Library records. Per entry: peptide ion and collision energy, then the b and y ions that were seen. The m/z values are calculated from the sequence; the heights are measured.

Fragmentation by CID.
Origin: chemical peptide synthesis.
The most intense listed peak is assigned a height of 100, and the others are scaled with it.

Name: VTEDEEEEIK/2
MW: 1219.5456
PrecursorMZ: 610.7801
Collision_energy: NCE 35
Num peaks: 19
201.123 11 b2
260.197 6 y2
330.166 2 b3
389.239 7 y3
445.193 6 b4
446.201 1 y7^2
510.722 9 y8^2
518.282 18 y4
561.246 43 y9^2
574.235 11 b5
647.325 15 y5
703.278 5 b6
776.367 13 y6
832.321 4 b7
891.394 45 y7
961.363 8 b8
1020.437 100 y8
1074.447 18 b9
1121.484 18 y9

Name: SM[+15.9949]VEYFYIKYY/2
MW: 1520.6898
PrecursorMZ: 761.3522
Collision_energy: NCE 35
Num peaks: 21
235.075 4 b2
334.143 5 b3
345.145 39 y2
463.186 6 b4
473.239 62 y3
586.324 22 y4
589.284 8 b9^2
626.249 18 b5
644.318 4 y9^2
670.815 46 b10^2
717.836 6 y10^2
749.387 15 y5
773.317 12 b6
896.455 25 y6
936.381 23 b7
1049.465 100 b8
1059.519 19 y7
1177.560 41 b9
1188.561 11 y8
1287.630 17 y9
1340.623 15 b10

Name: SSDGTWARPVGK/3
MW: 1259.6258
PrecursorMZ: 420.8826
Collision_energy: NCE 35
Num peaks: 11
147.113 7 y1
175.071 14 b2
290.098 2 b3
314.200 1 y6^2
400.255 3 y4
407.240 4 y7^2
457.764 2 y8^2
486.275 19 y9^2
543.788 100 y10^2
557.767 1 b11^2
587.304 12 y11^2

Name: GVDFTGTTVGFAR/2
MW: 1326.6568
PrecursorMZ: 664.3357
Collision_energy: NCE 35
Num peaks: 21
246.156 8 y2
272.124 13 b3
393.224 16 y3
404.719 1 y8^2
419.193 1 b4
450.246 65 y4
520.240 24 b5
549.314 29 y5
577.262 3 b6
586.291 3 y11^2
635.825 5 y12^2
650.362 18 y6
678.309 2 b7
751.410 1 y7
779.357 6 b8
808.431 100 y8
878.425 16 b9
935.447 6 b10
1056.547 11 y10
1082.515 6 b11
1153.552 5 b12

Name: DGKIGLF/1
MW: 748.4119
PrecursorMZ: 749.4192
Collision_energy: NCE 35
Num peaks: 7
301.151 7 b3
414.235 27 b4
449.276 4 y4
471.256 14 b5
577.371 7 y5
584.340 100 b6
634.392 23 y6

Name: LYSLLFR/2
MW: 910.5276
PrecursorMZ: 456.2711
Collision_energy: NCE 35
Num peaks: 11
175.119 1 y1
277.155 42 b2
322.187 11 y2
364.187 7 b3
435.271 14 y3
477.271 2 b4
548.355 9 y4
590.355 5 b5
635.388 100 y5
737.423 1 b6
798.451 5 y6

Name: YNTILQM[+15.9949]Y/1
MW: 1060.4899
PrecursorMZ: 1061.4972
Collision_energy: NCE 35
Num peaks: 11
329.117 25 y2
379.161 5 b3
457.175 55 y3
492.245 7 b4
570.259 100 y4
605.329 11 b5
683.343 22 y5
733.388 54 b6
784.391 38 y6
880.423 72 b7
898.434 5 y7

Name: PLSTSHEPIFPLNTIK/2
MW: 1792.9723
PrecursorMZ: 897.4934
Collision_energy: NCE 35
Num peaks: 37
298.176 2 b3
361.245 2 y3
399.224 3 b4
473.292 2 y8^2
475.287 4 y4
486.256 2 b5
521.818 3 y9^2
555.285 3 b10^2
588.372 2 y5
603.811 2 b11^2
623.315 13 b6
654.869 6 y11^2
660.353 2 b12^2
685.424 32 y6
698.385 4 y12^2
717.375 4 b13^2
748.909 6 y13^2
752.357 56 b7
767.899 9 b14^2
792.425 18 y14^2
824.441 6 b15^2
832.493 20 y7
849.410 6 b8
945.577 3 y8
962.494 17 b9
1042.630 100 y9
1109.563 42 b10
1171.672 21 y10
1206.615 3 b11
1308.731 16 y11
1319.699 8 b12
1395.763 6 y12
1433.742 4 b13
1496.811 1 y13
1534.790 3 b14
1583.843 2 y14
1647.874 2 b15

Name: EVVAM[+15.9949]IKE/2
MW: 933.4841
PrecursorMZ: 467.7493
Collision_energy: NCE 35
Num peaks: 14
148.060 31 y1
229.118 16 b2
276.155 100 y2
304.160 4 y5^2
328.187 4 b3
353.694 71 y6^2
389.239 50 y3
394.223 7 b7^2
403.228 3 y7^2
536.275 43 y4
607.312 91 y5
659.343 7 b6
706.380 53 y6
787.438 16 b7

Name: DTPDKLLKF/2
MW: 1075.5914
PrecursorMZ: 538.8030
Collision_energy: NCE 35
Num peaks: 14
166.086 6 y1
217.082 7 b2
294.181 6 y2
382.239 1 y6^2
407.265 3 y3
430.766 100 y7^2
456.263 14 b8^2
481.289 41 y8^2
520.349 6 y4
648.444 4 y5
670.341 3 b6
783.425 14 b7
860.524 24 y7
911.520 18 b8

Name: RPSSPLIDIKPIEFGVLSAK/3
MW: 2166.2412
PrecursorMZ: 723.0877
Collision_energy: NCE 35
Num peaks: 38
254.161 1 b2
305.182 2 y3
341.193 1 b3
418.266 2 y4
428.225 3 b4
433.740 4 b8^2
490.282 3 b9^2
525.278 1 b5
530.805 18 y10^2
574.356 2 y6
594.853 14 y11^2
602.856 5 b11^2
638.362 14 b6
651.395 25 y12^2
659.398 4 b12^2
708.909 4 y13^2
751.446 11 b7
765.451 1 y14^2
797.454 2 b14^2
821.993 2 y15^2
825.964 2 b15^2
850.467 9 y8
866.473 69 b8
870.519 3 y16^2
875.499 6 b16^2
914.035 7 y17^2
932.041 5 b17^2
957.551 3 y18^2
963.551 5 y9
975.557 2 b18^2
979.557 46 b9
1006.077 2 y19^2
1011.075 5 b19^2
1060.604 100 y10
1107.652 8 b10
1188.699 2 y11
1204.705 1 b11
1416.810 1 y13